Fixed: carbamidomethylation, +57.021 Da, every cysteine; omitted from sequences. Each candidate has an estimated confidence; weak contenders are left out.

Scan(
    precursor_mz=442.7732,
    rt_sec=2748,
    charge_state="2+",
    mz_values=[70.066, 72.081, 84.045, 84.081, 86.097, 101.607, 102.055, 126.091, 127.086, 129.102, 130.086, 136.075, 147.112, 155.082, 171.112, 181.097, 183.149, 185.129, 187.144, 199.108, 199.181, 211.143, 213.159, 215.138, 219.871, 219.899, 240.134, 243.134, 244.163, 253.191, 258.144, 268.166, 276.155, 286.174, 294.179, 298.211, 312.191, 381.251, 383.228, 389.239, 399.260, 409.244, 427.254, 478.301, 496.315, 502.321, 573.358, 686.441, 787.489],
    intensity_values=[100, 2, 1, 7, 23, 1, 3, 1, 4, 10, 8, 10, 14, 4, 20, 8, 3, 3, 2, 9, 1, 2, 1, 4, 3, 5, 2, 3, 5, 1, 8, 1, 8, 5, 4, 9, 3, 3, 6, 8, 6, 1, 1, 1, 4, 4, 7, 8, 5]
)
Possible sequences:
#1 PTLALIEK (90%)
Formula: C41H73N9O12; Calculated monoisotopic mass: 883.5379 Da; Precursor mass error: -6.8 ppm; Cleavages seen: 7 of 7; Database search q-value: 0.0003; Precursor neutral mass: 883.532 Da; Peptide ends: one end was not made by the enzyme
Fragment ions: 147.112 y(1); 276.155 y(2); 389.239 y(3); 502.321 y(4); 573.358 y(5); 686.441 y(6); 787.489 y(7); 199.108 b(2); 312.191 b(3); 383.228 b(4); 496.315 b(5); 129.102 y(1)-H2O; 130.086 y(1)-NH3; 258.144 y(2)-H2O; 181.097 b(2)-H2O; 294.179 b(3)-H2O; 478.301 b(5)-H2O; 171.112 a(2); 185.129 int LA; 187.144 int TL-CO; 215.138 int TL; 243.134 int IE; 268.166 int TLA-H2O; 286.174 int TLA; 298.211 int LAL; 399.260 int TLAL; 427.254 int ALIE; 70.066 Imm-P; 84.045 Imm-E-H2O; 84.081 Imm-K-NH3; 86.097 Imm-L/I; 102.055 Imm-E

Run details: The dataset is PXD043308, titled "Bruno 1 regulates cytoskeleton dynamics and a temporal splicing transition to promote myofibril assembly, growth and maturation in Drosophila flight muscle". Sample: Drosophila melanogaster. The proteins had been digested by trypsin. Instrument: Q Exactive HF; fragmentation: HCD.